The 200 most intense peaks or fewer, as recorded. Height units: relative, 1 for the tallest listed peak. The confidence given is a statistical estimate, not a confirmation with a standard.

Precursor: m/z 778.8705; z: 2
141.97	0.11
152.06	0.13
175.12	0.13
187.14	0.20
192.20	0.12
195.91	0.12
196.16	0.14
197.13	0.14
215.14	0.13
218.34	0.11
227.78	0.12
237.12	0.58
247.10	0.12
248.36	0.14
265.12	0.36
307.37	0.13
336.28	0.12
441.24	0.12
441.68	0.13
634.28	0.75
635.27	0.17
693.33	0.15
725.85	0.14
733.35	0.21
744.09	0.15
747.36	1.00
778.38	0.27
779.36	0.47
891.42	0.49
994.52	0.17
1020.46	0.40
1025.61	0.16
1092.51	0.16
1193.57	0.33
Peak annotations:
175.12  y1
237.12  a2
247.10  b2-H2O
265.12  b2
693.33  y6
1092.51  y10
1193.57  y11
Rank 1: TYVTGQDVSTQMAR
Match confidence: very likely, 90%
Next best: none
Modifications: none
Formula: C64H105N19O24S
Error: -2.3 ppm
Share of listed intensity explained: 22%
Backbone bonds with an ion: 5 of 13
Source protein: RNA-directed RNA polymerase (ego-1, G5EBQ3)
Residues: 1606-1619
Protein's organism: Caenorhabditis elegans
Precursor neutral mass: 1555.726 Da
Residues whose order the peaks leave open: T1-Y2, G5-V8, S9-A13

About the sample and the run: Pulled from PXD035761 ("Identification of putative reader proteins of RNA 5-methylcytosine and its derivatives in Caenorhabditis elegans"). The material is from Caenorhabditis elegans. Recorded for this sample: material: whole worm lysate, RNA bait pulldown; time: gravid adult; medium: NGM plates with E. coli HB101. The proteins underwent trypsin digestion. The experiment used Q Exactive as its mass spectrometer. Processing: isotope clusters collapsed and converted to charge 1; other peaks left as measured.